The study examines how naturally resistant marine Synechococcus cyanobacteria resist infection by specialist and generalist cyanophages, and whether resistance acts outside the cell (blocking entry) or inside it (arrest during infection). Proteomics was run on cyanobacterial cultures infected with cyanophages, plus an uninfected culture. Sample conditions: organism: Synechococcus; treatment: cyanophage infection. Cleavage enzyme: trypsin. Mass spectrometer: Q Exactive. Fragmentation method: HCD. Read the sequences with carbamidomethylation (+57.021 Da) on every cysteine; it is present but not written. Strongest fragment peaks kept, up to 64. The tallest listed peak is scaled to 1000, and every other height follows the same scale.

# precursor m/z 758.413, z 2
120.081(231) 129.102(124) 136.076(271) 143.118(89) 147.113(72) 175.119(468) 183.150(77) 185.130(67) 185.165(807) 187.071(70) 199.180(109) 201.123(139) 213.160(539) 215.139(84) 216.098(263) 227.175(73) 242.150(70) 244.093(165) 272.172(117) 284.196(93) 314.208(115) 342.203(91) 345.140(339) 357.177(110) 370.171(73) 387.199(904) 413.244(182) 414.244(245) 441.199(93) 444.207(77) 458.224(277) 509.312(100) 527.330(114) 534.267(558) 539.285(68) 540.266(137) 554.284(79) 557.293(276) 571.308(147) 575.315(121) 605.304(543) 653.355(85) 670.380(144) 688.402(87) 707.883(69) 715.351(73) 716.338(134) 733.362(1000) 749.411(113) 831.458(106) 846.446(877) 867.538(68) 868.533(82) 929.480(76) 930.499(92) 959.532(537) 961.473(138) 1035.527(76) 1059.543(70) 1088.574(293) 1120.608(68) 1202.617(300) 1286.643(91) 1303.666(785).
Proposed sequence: IVTNELIQAFPDR
Conf.: 99%
Mods: none
Molecular formula: C68H110N18O21
Monoisotopic mass: 1514.8093 Da
Explained intensity: 77%
Backbone bonds with an ion: 10 of 12
Order not fixed by the main ion series: I1-V2, P11-D12
Explained peaks: y(6) (733.362) | y(3) (387.199) | y(7) (846.446) | a(2) (185.165) | y(11) (1303.666) | y(4) (534.267) | y(5) (605.304) | b(2) (213.160) | y(8) (959.532) | y(1) (175.119) | internal TNE (345.140) | y(10) (1202.617) | y(9) (1088.574) | internal TNEL (458.224) | b(5) (557.293) | internal TN (216.098) | imm F (120.081) | internal NE (244.093) | b(6) (670.380) | internal VT (201.123) | b(5)-NH3 (540.266) | y(6)-NH3 (716.338) | b(3) (314.208) | parent-H2O 2+ (749.411) | internal NEL (357.177) | internal LI-CO (199.180) | y(11)-NH3 (1286.643) | b(6)-NH3 (653.355) | internal VTNE (444.207) | y(6)-H2O (715.351) | internal LI (227.175) | y(3)-NH3 (370.171) | internal IQ (242.150) | b(5)-H2O (539.285)